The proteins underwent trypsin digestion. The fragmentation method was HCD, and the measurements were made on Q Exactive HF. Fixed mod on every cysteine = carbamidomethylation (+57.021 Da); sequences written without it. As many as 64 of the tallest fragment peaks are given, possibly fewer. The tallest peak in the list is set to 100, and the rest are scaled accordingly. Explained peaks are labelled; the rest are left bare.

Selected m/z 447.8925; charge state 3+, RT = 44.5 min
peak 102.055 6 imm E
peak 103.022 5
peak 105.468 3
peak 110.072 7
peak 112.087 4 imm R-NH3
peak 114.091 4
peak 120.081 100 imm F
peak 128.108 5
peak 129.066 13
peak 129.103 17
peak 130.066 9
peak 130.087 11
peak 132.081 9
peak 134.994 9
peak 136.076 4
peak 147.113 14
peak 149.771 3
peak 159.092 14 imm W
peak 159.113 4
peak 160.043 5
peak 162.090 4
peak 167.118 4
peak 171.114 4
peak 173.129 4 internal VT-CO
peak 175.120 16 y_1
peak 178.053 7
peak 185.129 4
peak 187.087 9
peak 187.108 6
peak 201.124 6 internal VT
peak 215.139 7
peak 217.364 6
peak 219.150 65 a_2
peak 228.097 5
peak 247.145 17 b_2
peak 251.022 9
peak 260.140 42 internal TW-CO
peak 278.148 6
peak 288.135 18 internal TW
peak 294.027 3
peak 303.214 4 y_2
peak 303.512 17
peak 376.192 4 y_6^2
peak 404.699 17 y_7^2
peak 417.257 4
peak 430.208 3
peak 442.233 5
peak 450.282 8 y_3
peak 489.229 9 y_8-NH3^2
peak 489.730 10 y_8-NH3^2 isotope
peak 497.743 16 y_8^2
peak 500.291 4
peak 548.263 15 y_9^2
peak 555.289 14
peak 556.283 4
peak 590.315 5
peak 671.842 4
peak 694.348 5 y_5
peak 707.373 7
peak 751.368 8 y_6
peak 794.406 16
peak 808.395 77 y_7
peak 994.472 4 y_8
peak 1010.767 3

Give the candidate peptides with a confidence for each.
FVTWGGEDFKR
Certainty: confident

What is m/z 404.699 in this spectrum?
The peak at m/z 404.699 belongs to y_7^2, i.e. the last 7 residues (GGEDFKR), charge 2+.

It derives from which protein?
3'-5' exonuclease (KB449_28450, A0ABT6TQS9, Cohnella hashimotonis), residues 93 to 103.

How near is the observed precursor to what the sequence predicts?
A theoretical m/z of 447.8911 puts the error at +3.2 ppm.